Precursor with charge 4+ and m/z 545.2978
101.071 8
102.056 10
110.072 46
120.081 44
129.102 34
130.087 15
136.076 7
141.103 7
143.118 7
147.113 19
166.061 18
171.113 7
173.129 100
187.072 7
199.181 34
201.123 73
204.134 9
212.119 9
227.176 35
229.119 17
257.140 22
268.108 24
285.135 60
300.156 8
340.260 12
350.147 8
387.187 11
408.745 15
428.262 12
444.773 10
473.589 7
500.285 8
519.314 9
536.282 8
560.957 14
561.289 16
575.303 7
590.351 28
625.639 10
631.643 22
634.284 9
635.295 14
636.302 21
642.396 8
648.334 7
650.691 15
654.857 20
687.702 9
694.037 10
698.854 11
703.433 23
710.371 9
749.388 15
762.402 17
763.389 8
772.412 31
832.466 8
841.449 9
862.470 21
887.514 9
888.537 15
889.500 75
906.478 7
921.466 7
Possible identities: {"VEGIVHPTTAEIDLKEEIGK": "90%"}
Modified residues: none | Molecular formula: C96H160N24O33 | Calculated mass: 2177.1580 Da | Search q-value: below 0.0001 | Measured neutral mass: 2177.162 Da | Order not fixed by the main ion series: V1-E2, G3-V5, P7-D13, L14-K15, E16-I18
Identified fragments: 201.12 (a2); 110.07 (imm. H); 129.10 (y1-H2O); 772.41 (y14^2); 147.11 (y1); 229.12 (b2); 561.29 (y15^3+i); 650.69 (y18^3); 130.09 (y1-NH3); 408.75 (y7^2); 560.96 (y15^3); 102.06 (imm. E); 204.13 (y2); 300.16 (int EGI); 575.30 (y5)
Probably co-isolated: SLGEIAALTSK, charge 2, m/z 545.31; its peaks: 387.19 (b4); 519.31 (y5); 590.35 (y6); 703.43 (y7); 889.50 (y9)

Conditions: Sample organism: Mus musculus. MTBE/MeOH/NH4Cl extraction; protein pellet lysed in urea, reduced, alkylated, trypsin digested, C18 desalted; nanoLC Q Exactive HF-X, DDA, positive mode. Sample conditions: genotype: wild type; health: healthy. enzyme=trypsin. Instrument and fragmentation method: Q Exactive HF-X, HCD.